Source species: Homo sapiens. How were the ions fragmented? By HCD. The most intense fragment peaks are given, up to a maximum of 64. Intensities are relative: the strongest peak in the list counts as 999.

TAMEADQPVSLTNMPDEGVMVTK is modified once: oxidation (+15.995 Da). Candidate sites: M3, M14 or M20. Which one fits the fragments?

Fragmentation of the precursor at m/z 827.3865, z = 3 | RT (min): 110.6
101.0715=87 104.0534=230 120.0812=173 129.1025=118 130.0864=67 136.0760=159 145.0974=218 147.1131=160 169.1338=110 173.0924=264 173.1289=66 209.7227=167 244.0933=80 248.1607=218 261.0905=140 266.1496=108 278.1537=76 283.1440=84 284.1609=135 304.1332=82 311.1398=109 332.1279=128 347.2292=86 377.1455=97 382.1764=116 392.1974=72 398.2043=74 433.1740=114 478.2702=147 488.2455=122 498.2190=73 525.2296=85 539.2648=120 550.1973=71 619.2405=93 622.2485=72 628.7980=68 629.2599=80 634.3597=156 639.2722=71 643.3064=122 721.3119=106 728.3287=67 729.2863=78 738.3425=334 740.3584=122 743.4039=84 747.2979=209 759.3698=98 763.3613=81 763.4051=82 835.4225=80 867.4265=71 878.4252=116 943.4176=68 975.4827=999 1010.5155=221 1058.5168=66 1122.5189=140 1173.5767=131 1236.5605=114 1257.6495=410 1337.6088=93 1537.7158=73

The location is M14: TAMEADQPVSLTNM[Oxidation]PDEGVMVTK. Ion evidence (y4+ at 478.2702, y6+ at 634.3597 and y9+ at 975.4827) fits M14, not M20. The evidence from b4+ at 433.1740, b7+ at 747.2979 and y10+ at 1122.5189 fits M14 and not M3.

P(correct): 99%
Peak labels: 147.11 [y1+], 248.16 [y2+], 347.23 [y3+], 478.27 [y4+], 634.36 [y6+], 763.41 [y7+], 878.43 [y8+], 975.48 [y9+], 488.25 [y9++], 1122.52 [y10+], 1236.56 [y11+], 1337.61 [y12+], 1537.72 [y14+], 867.43 [y16++], 173.09 [b2+], 304.13 [b3+], 433.17 [b4+], 619.24 [b6+], 747.30 [b7+], 943.42 [b9+], 129.10 [y1-H2O+], 130.09 [y1-NH3+], 1058.52 [y10-CH4SO+], 835.42 [y16-CH4SO++], 729.29 [b7-H2O+], 145.10 [a2+], 244.09 [int. DQ], 261.09 [int. ME], 266.15 [int. PVS-H2O], 284.16 [int. PVS], 332.13 [int. AME], 498.22 [int. PDEGV], 629.26 [int. PDEGVM], 101.07 [immonium Q], 104.05 [immonium M]